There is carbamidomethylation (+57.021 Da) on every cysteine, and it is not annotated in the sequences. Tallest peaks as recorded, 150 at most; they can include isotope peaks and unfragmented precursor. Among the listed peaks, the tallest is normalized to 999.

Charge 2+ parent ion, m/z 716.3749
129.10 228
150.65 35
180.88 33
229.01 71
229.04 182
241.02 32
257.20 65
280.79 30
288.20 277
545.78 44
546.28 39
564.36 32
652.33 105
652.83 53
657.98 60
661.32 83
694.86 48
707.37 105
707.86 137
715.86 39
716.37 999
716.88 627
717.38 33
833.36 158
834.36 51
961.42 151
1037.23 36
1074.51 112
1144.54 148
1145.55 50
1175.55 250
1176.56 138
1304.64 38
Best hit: KKTIQGDEEDLR
Certainty: confident
Mods: none
Calculated monoisotopic mass: 1430.7365 Da
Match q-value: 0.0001
Source protein: Alpha-soluble NSF attachment protein (NAPA, P54920)
Residues: 284-295
Taxon: Homo sapiens
Precursor neutral mass: 1430.735 Da
Order not fixed by the main ion series: G6-D7, E8-D10, L11-R12
Assignments: parent^2 at 716.37, parent^2 iso1 at 716.88, y2 at 288.20, y10 at 1175.55, y7 at 833.36, y8 at 961.42, b10 at 1144.54, y10 iso1 at 1176.56, parent-17^2 at 707.86, y9 at 1074.51, y11^2 at 652.33, parent-18^2 at 707.37, y5 at 661.32, b2 at 257.20, y11^2 iso1 at 652.83, y7 iso1 at 834.36, parent^2 iso2 at 717.38

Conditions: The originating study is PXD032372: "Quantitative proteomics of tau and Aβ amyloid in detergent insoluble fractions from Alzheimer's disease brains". The sample was taken from Homo sapiens. Recorded for this sample: material: frontal cortex; clinical group: Alzheimer's disease. Cleaved with Lys-N. Precursors were fragmented using HCD; instrument: Orbitrap Eclipse.